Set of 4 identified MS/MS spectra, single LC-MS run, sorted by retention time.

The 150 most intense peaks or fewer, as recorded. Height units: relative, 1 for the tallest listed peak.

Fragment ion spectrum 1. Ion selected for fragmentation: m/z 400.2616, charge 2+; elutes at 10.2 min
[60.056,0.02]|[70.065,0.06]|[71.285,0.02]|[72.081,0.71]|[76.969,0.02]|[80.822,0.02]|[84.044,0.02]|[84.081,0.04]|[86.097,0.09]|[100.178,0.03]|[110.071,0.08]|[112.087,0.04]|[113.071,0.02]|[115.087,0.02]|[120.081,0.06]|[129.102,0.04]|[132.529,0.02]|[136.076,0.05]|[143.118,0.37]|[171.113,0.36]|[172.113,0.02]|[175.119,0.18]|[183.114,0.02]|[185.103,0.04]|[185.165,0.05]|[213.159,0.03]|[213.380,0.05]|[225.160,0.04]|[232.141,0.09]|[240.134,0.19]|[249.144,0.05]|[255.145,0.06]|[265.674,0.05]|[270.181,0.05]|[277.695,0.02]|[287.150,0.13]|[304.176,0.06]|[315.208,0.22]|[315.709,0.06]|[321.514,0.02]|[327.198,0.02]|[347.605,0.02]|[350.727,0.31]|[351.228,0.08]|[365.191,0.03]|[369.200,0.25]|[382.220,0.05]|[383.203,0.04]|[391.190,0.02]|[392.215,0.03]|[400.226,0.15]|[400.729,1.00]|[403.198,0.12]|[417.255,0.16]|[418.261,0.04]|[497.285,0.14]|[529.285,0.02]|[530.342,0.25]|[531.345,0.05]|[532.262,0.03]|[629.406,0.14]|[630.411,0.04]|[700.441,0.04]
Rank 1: VAVINKR, strong
Error: +1.3 ppm
Matched peaks: 72.081 [imm. V], 84.081 [imm. K-NH3], 86.097 [imm. L/I], 112.087 [imm. R-NH3], 143.118 [a2], 171.113 [b2], 175.119 [y1], 185.165 [int VI-CO], 213.159 [int VI], 265.674 [y4^2], 270.181 [b3], 315.208 [y5^2], 315.709 [y5^2 13C], 350.727 [y6^2], 351.228 [y6^2 13C], 417.255 [y3], 418.261 [y3 13C], 530.342 [y4], 531.345 [y4 13C], 629.406 [y5], 630.411 [y5 13C], 700.441 [y6]

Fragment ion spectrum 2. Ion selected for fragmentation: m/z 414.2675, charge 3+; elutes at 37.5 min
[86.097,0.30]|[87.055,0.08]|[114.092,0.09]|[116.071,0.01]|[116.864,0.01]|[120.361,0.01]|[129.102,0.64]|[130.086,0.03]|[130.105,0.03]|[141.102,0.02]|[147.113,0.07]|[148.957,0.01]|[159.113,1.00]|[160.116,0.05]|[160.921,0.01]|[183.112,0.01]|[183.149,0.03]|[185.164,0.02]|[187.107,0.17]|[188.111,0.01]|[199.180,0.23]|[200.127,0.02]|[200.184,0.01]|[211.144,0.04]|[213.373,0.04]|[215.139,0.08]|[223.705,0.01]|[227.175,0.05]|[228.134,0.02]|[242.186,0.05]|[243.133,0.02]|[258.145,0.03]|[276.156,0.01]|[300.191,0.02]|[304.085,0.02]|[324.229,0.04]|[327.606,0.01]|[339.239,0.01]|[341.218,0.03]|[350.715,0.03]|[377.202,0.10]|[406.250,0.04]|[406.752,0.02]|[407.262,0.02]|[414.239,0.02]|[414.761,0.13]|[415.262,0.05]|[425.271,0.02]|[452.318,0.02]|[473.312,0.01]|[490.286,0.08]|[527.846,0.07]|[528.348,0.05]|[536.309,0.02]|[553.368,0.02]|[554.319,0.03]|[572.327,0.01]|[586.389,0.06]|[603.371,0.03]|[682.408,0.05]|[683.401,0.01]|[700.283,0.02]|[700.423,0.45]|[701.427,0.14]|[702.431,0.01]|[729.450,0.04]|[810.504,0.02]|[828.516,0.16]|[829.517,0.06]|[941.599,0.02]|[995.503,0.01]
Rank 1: SVLIKPIITEK, very strong
Error: +0.4 ppm
Matched peaks: 86.097 [imm. L/I], 129.102 [y1-H2O], 130.086 [y1-NH3], 130.105 [y1-H2O 13C], 147.113 [y1], 159.113 [a2], 160.116 [a2 13C], 183.149 [int PI-CO], 187.107 [b2], 188.111 [b2 13C], 199.180 [int LI-CO], 200.184 [int LI-CO 13C], 211.144 [int PI], 215.139 [int IT], 227.175 [int LI], 242.186 [int IK], 258.145 [y2-H2O], 276.156 [y2], 300.191 [b3], 324.229 [int PII], 339.239 [int IKP], 350.715 [y6^2], 377.202 [y3], 406.250 [y7-NH3^2], 406.752 [y7-NH3^2 13C], 490.286 [y4], 527.846 [y9^2], 528.348 [y9^2 13C], 554.319 [int PIITE], 603.371 [y5], 682.408 [y6-H2O], 683.401 [y6-NH3], 700.423 [y6], 701.427 [y6 13C], 702.431 [y6 13C2], 810.504 [y7-H2O], 828.516 [y7], 829.517 [y7 13C], 941.599 [y8]

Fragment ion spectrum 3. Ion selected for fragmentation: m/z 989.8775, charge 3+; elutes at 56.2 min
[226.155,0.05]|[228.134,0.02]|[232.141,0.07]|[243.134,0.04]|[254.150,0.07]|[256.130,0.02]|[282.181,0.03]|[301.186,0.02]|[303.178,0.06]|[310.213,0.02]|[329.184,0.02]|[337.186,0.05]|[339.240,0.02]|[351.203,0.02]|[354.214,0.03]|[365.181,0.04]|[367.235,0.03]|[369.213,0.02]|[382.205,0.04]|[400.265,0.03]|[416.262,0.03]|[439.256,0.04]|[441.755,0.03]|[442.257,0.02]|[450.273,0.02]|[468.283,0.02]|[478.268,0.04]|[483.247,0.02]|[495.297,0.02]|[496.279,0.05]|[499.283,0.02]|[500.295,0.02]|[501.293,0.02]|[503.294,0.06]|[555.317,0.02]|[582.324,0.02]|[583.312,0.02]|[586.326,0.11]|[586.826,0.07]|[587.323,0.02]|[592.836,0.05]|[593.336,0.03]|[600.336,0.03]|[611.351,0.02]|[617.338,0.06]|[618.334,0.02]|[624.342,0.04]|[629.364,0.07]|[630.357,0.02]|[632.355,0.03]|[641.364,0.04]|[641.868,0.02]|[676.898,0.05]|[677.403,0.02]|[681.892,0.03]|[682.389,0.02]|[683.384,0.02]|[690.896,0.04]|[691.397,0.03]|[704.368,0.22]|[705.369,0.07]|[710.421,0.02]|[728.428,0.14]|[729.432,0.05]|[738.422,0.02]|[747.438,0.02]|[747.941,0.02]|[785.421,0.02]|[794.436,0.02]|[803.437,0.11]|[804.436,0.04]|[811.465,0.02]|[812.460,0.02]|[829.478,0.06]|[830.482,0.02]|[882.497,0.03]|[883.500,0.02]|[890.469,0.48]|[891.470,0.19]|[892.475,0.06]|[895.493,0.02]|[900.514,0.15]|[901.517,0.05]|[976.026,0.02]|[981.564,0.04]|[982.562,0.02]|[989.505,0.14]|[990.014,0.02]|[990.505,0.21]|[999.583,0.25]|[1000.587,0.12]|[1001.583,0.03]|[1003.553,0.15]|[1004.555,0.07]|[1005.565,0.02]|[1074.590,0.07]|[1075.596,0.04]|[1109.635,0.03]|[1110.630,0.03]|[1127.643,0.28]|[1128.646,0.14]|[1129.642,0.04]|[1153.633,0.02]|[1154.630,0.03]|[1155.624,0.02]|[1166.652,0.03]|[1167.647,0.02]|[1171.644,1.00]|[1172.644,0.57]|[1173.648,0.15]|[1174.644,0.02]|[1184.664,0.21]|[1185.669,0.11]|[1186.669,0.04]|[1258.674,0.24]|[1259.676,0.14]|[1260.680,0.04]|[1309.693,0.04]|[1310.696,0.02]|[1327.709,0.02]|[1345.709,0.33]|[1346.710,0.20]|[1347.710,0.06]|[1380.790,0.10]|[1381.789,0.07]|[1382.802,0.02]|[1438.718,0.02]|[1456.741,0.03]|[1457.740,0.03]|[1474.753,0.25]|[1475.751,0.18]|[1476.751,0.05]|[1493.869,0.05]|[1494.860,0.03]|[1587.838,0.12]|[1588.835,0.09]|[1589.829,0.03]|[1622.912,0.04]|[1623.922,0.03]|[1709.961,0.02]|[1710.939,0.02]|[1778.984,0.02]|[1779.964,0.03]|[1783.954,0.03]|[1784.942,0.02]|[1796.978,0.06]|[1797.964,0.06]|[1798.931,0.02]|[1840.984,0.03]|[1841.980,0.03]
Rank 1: KATVTGAVTAVQGPVLESSPAISVSNSLAGR, very strong
Error: +2.4 ppm
Matched peaks: 228.134 [int VQ], 232.141 [y2], 243.134 [int LE], 254.150 [int GPV], 256.130 [int SPA], 282.181 [int PAI], 301.186 [b3], 303.178 [y3], 310.213 [int PVL], 329.184 [int VTGA], 367.235 [int GPVL], 369.213 [int SPAI], 416.262 [y4], 439.256 [int PVLE], 441.755 [b10-H2O^2], 442.257 [b10-H2O^2 13C], 468.283 [int PAISV], 500.295 [b11^2], 503.294 [y5], 555.317 [b12-H2O^2], 586.326 [y12^2], 586.826 [y12^2 13C], 587.323 [y12^2 13C2], 592.836 [b13^2], 593.336 [b13^2 13C], 611.351 [b7-H2O], 617.338 [y6], 629.364 [b7], 632.355 [b14-H2O^2], 641.364 [b14^2], 641.868 [b14^2 13C], 681.892 [b15-H2O^2], 682.389 [b15-H2O^2 13C], 690.896 [b15^2], 691.397 [b15^2 13C], 704.368 [y7], 705.369 [y7 13C], 710.421 [b8-H2O], 728.428 [b8], 729.432 [b8 13C], 747.438 [b16^2], 747.941 [b16^2 13C], 785.421 [y8-H2O], 803.437 [y8], 804.436 [y8 13C], 811.465 [b9-H2O], 829.478 [b9], 830.482 [b9 13C], 882.497 [b10-H2O], 883.500 [b10-H2O 13C], 890.469 [y9], 891.470 [y9 13C], 892.475 [y9 13C2], 900.514 [b10], 901.517 [b10 13C], 976.026 [y20-H2O^2], 981.564 [b11-H2O], 982.562 [b11-H2O 13C], 999.583 [b11], 1000.587 [b11 13C], 1001.583 [b11 13C2], 1003.553 [y10], 1004.555 [y10 13C], 1005.565 [y10 13C2], 1074.590 [y11], 1075.596 [y11 13C], 1109.635 [b12-H2O], 1110.630 [b12-H2O 13C], 1127.643 [b12], 1128.646 [b12 13C], 1129.642 [b12 13C2], 1153.633 [y12-H2O], 1166.652 [b13-H2O], 1167.647 [b13-H2O 13C], 1171.644 [y12], 1172.644 [y12 13C], 1173.648 [y12 13C2], 1174.644 [y12 13C3], 1184.664 [b13], 1185.669 [b13 13C], 1186.669 [b13 13C2], 1258.674 [y13], 1259.676 [y13 13C], 1260.680 [y13 13C2], 1327.709 [y14-H2O], 1345.709 [y14], 1346.710 [y14 13C], 1347.710 [y14 13C2], 1380.790 [b15], 1381.789 [b15 13C], 1382.802 [b15 13C2], 1456.741 [y15-H2O], 1457.740 [y15-H2O 13C], 1474.753 [y15], 1475.751 [y15 13C], 1476.751 [y15 13C2], 1493.869 [b16], 1494.860 [b16 13C], 1587.838 [y16], 1588.835 [y16 13C], 1589.829 [y16 13C2], 1622.912 [b17], 1623.922 [b17 13C], 1779.964 [b19-NH3], 1783.954 [y18], 1784.942 [y18 13C], 1796.978 [b19], 1840.984 [y19], 1841.980 [y19 13C]

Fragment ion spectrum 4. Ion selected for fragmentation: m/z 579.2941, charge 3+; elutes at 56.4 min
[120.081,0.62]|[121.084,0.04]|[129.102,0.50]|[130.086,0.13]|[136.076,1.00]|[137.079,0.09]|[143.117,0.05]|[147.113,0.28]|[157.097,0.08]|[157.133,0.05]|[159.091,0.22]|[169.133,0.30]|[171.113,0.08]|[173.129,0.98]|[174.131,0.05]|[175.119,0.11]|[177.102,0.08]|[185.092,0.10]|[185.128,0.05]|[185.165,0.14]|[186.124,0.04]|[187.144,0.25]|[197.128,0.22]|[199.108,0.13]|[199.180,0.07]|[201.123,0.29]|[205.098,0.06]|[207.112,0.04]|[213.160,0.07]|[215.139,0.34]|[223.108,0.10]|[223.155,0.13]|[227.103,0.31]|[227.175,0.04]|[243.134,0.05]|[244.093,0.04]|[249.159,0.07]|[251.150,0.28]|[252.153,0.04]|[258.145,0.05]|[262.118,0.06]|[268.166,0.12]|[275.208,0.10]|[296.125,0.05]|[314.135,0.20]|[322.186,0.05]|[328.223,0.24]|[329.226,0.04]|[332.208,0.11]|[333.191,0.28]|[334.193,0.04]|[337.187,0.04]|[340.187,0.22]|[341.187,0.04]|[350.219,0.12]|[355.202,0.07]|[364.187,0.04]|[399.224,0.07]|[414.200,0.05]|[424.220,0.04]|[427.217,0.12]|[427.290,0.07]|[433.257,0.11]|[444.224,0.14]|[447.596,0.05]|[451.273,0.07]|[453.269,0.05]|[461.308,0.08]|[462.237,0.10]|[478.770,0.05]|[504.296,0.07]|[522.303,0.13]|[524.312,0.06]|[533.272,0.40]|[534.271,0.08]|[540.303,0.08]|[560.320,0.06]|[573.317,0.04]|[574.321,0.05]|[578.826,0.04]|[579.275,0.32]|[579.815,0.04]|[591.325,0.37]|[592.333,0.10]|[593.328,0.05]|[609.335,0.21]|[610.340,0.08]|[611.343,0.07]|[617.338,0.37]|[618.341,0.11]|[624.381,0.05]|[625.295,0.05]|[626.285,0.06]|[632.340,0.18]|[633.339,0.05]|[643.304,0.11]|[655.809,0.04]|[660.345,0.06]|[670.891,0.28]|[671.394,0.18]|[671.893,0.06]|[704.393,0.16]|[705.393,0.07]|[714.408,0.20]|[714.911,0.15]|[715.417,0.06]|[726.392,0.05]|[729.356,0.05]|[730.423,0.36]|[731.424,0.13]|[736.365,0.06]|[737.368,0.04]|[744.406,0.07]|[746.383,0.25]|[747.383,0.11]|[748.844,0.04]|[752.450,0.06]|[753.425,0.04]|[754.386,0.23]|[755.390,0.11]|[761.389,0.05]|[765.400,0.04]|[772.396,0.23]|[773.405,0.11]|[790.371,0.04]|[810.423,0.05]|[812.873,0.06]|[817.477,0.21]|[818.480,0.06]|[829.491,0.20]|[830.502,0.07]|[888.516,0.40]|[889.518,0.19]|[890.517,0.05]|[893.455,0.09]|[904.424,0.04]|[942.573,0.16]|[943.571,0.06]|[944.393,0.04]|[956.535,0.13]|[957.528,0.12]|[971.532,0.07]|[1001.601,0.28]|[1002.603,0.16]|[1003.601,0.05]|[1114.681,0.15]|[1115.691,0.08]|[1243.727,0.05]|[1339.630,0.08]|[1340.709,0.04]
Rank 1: SLPVASSSNFNVAEWK, very strong
Error: +1.6 ppm
Matched peaks: 120.081 [imm. F], 121.084 [imm. F 13C], 129.102 [y1-H2O], 130.086 [y1-NH3], 147.113 [y1], 159.091 [imm. W], 173.129 [a2], 174.131 [a2 13C], 201.123 [b2], 223.108 [y3-NH3^2], 258.145 [int VAS], 268.166 [int PVA], 333.191 [y2], 334.193 [y2 13C], 414.200 [int NVAE], 444.224 [y3-H2O], 462.237 [y3], 533.272 [y4], 534.271 [y4 13C], 626.285 [y11-NH3^2], 632.340 [y5], 633.339 [y5 13C], 729.356 [y6-NH3], 746.383 [y6], 747.383 [y6 13C], 893.455 [y7], 1339.630 [y12]
Likely also present: HLVTASYISPELLALNESVKK (4+, m/z 578.83): 251.150 [b2], 275.208 [y2], 350.219 [b3], 461.308 [y4], 522.303 [b5], 609.335 [b6], 704.393 [y6], 772.396 [b7], 817.477 [y7], 888.516 [y8], 1001.601 [y9], 1114.681 [y10], 1243.727 [y11]

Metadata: The sample was obtained from Maribacter sp. MAR_2009_72. Recorded for this sample: strain: MAR_2009_72 (DSM 29384); material: cells; medium: HaHa_100V with 0.3 g/L casamino acids; treatment: galactose; dose: 2 g/L; time: harvest at OD600 0.25. Peptides were produced with trypsin as the protease. Instrument and fragmentation method: Q Exactive HF, HCD.